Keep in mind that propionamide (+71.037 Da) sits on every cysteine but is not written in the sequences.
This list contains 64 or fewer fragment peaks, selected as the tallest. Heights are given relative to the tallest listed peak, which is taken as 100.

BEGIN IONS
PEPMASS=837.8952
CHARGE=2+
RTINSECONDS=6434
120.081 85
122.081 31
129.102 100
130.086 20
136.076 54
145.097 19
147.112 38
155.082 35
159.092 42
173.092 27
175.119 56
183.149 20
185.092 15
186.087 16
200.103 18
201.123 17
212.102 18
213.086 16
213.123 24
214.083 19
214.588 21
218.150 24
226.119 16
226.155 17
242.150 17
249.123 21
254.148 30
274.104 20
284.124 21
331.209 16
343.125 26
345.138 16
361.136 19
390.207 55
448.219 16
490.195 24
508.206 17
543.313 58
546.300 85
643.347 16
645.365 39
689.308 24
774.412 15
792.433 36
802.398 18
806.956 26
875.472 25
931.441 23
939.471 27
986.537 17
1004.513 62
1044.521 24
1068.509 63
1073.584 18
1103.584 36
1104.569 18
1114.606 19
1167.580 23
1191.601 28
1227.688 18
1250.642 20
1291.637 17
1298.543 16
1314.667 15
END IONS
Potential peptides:
#1 SGSEFVEM[Oxidation]FVGVGASR	99%
Theoretical neutral mass: 1673.7719 Da; Precursor mass error: +2.3 ppm; Intensity explained: 41%; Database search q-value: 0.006; Precursor neutral mass: 1673.776 Da; Cleavage: one end was not made by the enzyme
Ions assigned: immonium F (120.081), y6 (546.300), y10 (1068.509), y10-CH4SO (1004.513), y1 (175.119), y4 (390.207), y7 (645.365), y11-CH4SO (1103.584), y8 (792.433), y9 (939.471), b4-H2O (343.125), y9-CH4SO (875.472), b5-H2O (490.195), y11 (1167.580), int GSE (274.104), b4 (361.136), b3-H2O (214.083), b5 (508.206), y8-H2O (774.412), y12 (1314.667)

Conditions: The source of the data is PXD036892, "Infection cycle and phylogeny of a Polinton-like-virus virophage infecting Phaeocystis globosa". The study isolates and characterises a virophage (PgVV-14T) that co-infects the alga Phaeocystis globosa together with the giant virus PgV-14T. Proteomics was done on purified viral particles, a virophage-only lysate, and infected versus control cells at early, middle and late infection (4, 6 and 8 h). Conditions of this sample: method: Q Exactive HF. Proteins were subjected to digestion with trypsin. Ions fragmented via HCD.